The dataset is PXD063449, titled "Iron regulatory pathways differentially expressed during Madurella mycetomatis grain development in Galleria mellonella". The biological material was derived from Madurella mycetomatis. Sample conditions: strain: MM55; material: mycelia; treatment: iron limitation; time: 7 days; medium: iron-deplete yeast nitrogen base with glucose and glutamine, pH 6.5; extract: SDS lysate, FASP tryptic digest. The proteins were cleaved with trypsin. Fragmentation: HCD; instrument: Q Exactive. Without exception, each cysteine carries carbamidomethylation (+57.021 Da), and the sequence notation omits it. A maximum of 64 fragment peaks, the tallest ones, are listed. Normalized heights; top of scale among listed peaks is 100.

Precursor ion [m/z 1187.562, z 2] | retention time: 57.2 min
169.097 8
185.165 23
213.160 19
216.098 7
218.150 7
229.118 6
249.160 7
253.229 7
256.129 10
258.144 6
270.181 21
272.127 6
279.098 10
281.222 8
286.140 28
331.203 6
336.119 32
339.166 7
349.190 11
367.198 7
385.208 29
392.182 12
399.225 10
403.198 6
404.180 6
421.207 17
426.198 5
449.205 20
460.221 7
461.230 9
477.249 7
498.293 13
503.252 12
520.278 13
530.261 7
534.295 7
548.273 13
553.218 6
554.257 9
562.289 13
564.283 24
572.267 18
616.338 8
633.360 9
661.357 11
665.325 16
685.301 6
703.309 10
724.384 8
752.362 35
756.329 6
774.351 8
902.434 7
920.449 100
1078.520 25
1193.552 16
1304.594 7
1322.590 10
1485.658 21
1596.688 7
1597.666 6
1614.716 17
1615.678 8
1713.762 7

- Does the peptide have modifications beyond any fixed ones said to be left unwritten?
  No.

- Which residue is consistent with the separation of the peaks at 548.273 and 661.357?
  Subtraction gives 113.084, which matches the residue mass of leucine or isoleucine (L/I) (113.084).

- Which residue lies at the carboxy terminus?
  K = lysine.

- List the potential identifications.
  {"VLYDGLVEYEDGTPASTSQMAK": "99%"}

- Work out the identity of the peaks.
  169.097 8 int. PA
185.165 23 a2
213.160 19 b2
216.098 7 int. SQ
218.150 7 y2
229.118 6 int. VE
249.160 7 ?
253.229 7 ?
256.129 10 int. GTP
258.144 6 ?
270.181 21 int. GLV
272.127 6 ?
279.098 10 int. YD
281.222 8 ?
286.140 28 int. DGL
331.203 6 ?
336.119 32 int. YDG
339.166 7 ?
349.190 11 y3
367.198 7 ?
385.208 29 int. DGLV
392.182 12 int. LYD
399.225 10 int. GLVE
403.198 6 ?
404.180 6 int. STSQ
421.207 17 ?
426.198 5 ?
449.205 20 int. LYDG
460.221 7 y4-NH3
461.230 9 ?
477.249 7 y4
498.293 13 ?
503.252 12 ?
520.278 13 a5
530.261 7 b5-H2O
534.295 7 ?
548.273 13 b5
553.218 6 ?
554.257 9 ?
562.289 13 ?
564.283 24 y5
572.267 18 int. PASTSQ
616.338 8 ?
633.360 9 a6
661.357 11 b6
665.325 16 y6
685.301 6 ?
703.309 10 ?
724.384 8 ?
752.362 35 y7
756.329 6 ?
774.351 8 ?
902.434 7 y9-H2O
920.449 100 y9
1078.520 25 y11
1193.552 16 y12
1304.594 7 y13-H2O
1322.590 10 y13
1485.658 21 y14
1596.688 7 y15-H2O
1597.666 6 y15-NH3
1614.716 17 ?
1615.678 8 ?
1713.762 7 y16

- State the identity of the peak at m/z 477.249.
  It is y4 at m/z 477.249: the last 4 residues (QMAK), charge 1+.

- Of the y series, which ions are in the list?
  y2, y3, y4, y5, y6, y7, y9, y11, y12, y13, y14 and y16.

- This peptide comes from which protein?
  quinol--cytochrome-c reductase (MMYC01_202821, A0A175W7Q4), residues 238 to 259.